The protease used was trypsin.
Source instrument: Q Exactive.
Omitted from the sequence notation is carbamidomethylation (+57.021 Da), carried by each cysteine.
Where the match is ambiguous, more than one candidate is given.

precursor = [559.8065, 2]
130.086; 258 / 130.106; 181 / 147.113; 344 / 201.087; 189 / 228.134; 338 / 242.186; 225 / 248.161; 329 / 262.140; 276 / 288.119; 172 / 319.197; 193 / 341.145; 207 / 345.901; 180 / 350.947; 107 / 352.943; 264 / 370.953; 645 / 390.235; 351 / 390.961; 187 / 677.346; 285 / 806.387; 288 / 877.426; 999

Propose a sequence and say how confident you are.
IKAESAEAATK
Est. probability: 0.99
Other possibilities: none in contention

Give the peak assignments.
877.426: y(9), 390.235: y(4), 147.113: y(1), 248.161: y(2), 806.387: y(8), 677.346: y(7), 130.086: y(1)-NH3, 242.186: b(2), 319.197: y(3), 201.087: internal-AE, 288.119: internal-AES

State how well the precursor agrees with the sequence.
Computed m/z 559.8062, giving +0.5 ppm error.

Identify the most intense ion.
Identity of m/z 877.426: y(9) - the last 9 residues (AESAEAATK), charge 1+.